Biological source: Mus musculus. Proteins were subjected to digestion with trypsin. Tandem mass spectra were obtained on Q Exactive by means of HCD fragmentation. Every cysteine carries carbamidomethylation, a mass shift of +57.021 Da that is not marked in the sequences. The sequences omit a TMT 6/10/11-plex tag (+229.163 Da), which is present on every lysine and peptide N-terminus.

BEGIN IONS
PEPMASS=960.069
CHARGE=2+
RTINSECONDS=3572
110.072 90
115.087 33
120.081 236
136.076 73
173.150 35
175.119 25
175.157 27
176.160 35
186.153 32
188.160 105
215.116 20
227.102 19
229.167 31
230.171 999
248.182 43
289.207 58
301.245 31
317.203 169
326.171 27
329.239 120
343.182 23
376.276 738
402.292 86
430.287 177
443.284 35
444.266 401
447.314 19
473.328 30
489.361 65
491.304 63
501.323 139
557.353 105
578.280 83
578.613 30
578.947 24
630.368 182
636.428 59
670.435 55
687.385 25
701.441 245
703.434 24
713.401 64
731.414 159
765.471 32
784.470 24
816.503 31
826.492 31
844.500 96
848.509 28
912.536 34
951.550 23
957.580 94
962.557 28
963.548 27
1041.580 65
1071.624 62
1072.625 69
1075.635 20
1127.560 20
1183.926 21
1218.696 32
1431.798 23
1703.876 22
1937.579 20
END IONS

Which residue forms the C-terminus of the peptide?
K = lysine.

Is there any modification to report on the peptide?
Negative.

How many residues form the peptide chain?
Peptide length = 13 residues.

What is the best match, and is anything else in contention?
- SLAETILNFPLDK (prob. 0.99)

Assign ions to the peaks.
y1 = 376.28, y2 = 491.30, y4 = 701.44, y5 = 848.51, y6 = 962.56, y7 = 1075.64, b1 = 317.20, b2 = 430.29, b3 = 501.32, b4 = 630.37, b5 = 731.41, b6 = 844.50, b7 = 957.58, b8 = 1071.62, b9 = 1218.70, b5-H2O = 713.40, b6-H2O = 826.49, a1 = 289.21, a2 = 402.29, a3 = 473.33, a6 = 816.50, precursor-NH3++ = 951.55, internal PLD = 326.17, immonium F = 120.08, tag ion = 230.17, b8 isotope = 1072.63

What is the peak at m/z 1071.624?
m/z 1071.624 represents b8, namely the first 8 residues (SLAETILN), charge 1+.

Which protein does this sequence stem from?
Exonuclease 3'-5' domain-containing protein 2 (Exd2, Q8VEG4), residues 238 to 250.

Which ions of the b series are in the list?
b1, b2, b3, b4, b5, b6, b7, b8 and b9.

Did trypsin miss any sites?
None present.